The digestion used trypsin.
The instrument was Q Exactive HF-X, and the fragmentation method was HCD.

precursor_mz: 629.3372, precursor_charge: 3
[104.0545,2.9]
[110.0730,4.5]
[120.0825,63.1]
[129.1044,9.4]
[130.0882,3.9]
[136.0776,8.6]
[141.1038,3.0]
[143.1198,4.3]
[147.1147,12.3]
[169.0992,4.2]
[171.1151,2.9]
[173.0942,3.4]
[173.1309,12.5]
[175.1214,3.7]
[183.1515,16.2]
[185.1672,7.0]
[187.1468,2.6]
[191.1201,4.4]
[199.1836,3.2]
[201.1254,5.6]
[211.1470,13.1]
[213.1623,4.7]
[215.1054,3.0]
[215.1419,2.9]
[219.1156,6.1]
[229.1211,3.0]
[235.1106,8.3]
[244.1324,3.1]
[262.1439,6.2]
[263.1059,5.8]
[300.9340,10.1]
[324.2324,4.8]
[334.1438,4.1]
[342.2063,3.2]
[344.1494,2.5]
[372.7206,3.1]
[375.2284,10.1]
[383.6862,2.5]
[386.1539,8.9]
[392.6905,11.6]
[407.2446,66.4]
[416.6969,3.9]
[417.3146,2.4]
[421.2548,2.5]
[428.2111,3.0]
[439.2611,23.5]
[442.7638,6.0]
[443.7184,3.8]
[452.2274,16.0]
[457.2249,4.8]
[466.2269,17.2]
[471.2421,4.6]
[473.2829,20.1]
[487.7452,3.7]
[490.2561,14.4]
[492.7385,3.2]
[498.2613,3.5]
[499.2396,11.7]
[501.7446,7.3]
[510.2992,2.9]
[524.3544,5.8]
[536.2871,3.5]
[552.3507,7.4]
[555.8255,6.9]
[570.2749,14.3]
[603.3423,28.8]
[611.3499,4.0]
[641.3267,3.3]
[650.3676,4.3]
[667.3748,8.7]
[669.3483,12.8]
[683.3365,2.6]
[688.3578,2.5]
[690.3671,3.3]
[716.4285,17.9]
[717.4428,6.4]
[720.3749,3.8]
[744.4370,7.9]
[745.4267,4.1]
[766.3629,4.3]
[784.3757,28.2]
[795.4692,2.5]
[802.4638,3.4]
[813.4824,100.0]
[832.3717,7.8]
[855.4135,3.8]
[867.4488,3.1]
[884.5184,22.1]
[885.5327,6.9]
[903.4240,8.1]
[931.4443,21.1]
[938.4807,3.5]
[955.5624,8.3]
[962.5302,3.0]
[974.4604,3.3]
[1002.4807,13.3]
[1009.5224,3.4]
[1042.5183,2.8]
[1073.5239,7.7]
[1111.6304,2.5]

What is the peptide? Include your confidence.
TM[Oxidation]HIAVDFAAPLLDIDK (99%)

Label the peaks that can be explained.
813.4824 y7 | 407.2446 y7 2+ | 120.0825 F immonium | 603.3423 y5 | 784.3757 b7 | 439.2611 internal PLLD | 884.5184 y8 | 931.4443 b8 | 716.4285 y6 | 466.2269 b8 2+ | 183.1515 internal PL-CO | 490.2561 y4 | 570.2749 b5 | 1002.4807 b9 | 211.1470 internal PL | 669.3483 b6 | 147.1147 y1 | 499.2396 b4 | 392.6905 b7 2+ | 375.2284 y3 | 129.1044 y1-H2O | 386.1539 b3 | 667.3748 internal PLLDID | 235.1106 internal DF-CO | 955.5624 y9 | 1073.5239 b10 | 501.7446 b9 2+ | 262.1439 y2 | 219.1156 internal FA | 442.7638 y8 2+ | 263.1059 internal DF | 201.1254 internal LD-CO | 324.2324 internal PLL | 457.2249 b8-H2O 2+ | 471.2421 a4 | 110.0730 H immonium | 191.1201 internal FA-CO | 143.1198 internal AV-CO | 766.3629 b7-H2O | 169.0992 internal AP | 334.1438 internal DFA | 130.0882 y1-NH3 | 720.3749 b7-CH4SO | 938.4807 b9-CH4SO | 1009.5224 b10-CH4SO | 492.7385 b9-H2O 2+ | 342.2063 internal LLD | 244.1324 y2-H2O | 867.4488 b8-CH4SO | 141.1038 internal AP-CO | 215.1054 internal VD | 229.1211 internal LD | 104.0545 M immonium | 171.1151 internal AV | 383.6862 b7-H2O 2+ | 795.4692 y7-H2O | 344.1494 internal DID